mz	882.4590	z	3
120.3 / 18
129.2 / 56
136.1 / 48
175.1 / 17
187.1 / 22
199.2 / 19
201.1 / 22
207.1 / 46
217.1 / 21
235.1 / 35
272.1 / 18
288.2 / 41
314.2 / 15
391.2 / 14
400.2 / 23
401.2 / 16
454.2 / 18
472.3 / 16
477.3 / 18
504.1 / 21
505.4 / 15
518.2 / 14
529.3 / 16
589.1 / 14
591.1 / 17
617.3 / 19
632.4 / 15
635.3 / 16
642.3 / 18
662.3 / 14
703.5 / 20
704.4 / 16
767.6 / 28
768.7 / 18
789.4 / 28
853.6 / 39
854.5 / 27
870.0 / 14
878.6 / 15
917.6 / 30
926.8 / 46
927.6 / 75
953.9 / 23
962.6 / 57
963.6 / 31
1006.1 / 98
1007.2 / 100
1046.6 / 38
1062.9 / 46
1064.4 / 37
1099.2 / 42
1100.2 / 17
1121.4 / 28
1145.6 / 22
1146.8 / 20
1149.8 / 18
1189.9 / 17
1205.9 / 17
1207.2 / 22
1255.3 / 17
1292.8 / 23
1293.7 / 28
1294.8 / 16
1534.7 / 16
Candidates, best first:
1. AYSEALSAFGN(deam)GALFVEKFIEKPR: fairly confident
PTMs: deamidation on N11
Theoretical neutral mass: 2644.3537 Da
Mass error: +0.6 ppm
Cleavages seen: 18 of 23
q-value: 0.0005
Observed mass: 2644.355 Da
Interpreted peaks:
136.1: immonium Y
175.1: y1+
207.1: a2+
217.1: b2-H2O+
235.1: b2+
272.1: y2+
400.2: y3+
504.1: b5-H2O+
529.3: y4+
617.3: b6-H2O+
635.3: b6+
642.3: y5+
703.5: y11++
767.6: y13++
789.4: y6+
853.6: y15++
917.6: y7+
926.8: y16++
962.6: y17++
1006.1: y18++
1046.6: y8+
1062.9: y19++
1145.6: y9+
1146.8: y9+ isotope
1292.8: y10+

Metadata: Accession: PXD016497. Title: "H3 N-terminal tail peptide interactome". In terms of species, the sample is from Xenopus laevis. Experimental condition: material: egg extract; extract: biotinylated H3.3 N-terminal tail peptide pull-down, streptavidin beads. Digest: trypsin. Instrument = Orbitrap Fusion; fragmentation = HCD. Fragments were measured at unit resolution, so match them within 0.5 m/z.